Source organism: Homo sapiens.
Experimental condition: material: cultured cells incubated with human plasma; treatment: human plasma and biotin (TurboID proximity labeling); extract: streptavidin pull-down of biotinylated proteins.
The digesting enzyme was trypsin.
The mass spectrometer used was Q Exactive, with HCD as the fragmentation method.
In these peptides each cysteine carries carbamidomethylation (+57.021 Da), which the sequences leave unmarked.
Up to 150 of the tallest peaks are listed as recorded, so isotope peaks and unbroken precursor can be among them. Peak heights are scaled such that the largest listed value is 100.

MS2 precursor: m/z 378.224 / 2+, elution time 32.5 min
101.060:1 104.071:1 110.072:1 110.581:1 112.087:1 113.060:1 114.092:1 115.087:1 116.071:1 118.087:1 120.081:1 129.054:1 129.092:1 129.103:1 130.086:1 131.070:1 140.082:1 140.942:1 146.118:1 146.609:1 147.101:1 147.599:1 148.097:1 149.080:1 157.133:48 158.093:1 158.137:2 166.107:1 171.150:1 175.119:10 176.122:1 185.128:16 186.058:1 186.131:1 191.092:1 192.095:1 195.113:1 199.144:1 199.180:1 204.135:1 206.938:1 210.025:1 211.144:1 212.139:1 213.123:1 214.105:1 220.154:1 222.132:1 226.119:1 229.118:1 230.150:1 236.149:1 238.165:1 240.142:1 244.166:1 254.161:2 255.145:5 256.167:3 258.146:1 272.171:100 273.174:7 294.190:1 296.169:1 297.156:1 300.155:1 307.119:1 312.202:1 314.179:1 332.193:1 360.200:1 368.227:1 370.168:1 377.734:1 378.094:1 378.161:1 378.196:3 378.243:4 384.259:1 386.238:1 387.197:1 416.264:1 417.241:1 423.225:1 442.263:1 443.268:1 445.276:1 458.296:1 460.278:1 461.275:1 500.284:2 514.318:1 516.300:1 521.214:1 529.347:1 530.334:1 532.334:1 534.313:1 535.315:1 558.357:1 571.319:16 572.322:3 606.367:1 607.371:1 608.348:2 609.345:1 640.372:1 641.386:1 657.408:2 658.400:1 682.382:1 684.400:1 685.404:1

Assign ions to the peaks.
272.171 -> y2, 157.133 -> a2, 571.319 -> y5, 185.128 -> b2, 175.119 -> y1, 273.174 -> y2 M+1, 255.145 -> y2-NH3, 256.167 -> b3, 572.322 -> y5 M+1, 158.137 -> a2 M+1, 254.161 -> y2-H2O, 500.284 -> y4, 300.155 -> int(ALD), 158.093 -> y1-NH3, 387.197 -> y3, 186.131 -> b2 M+1, 112.087 -> immonium R-NH3, 370.168 -> y3-NH3, 684.400 -> y6, 229.118 -> int(LD), 685.404 -> y6 M+1, 176.122 -> y1 M+1

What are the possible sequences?
  AIALDPR	highly likely

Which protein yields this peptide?
Low-density lipoprotein receptor-related protein 1B (LRP1B, Q9NZR2), residues 1382 to 1388 (not unique: other genes encoding it, 1).

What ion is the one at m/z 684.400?
You are looking at y6 at m/z 684.400, which corresponds to the last 6 residues (IALDPR), charge 1+.

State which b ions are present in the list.
b2 and b3.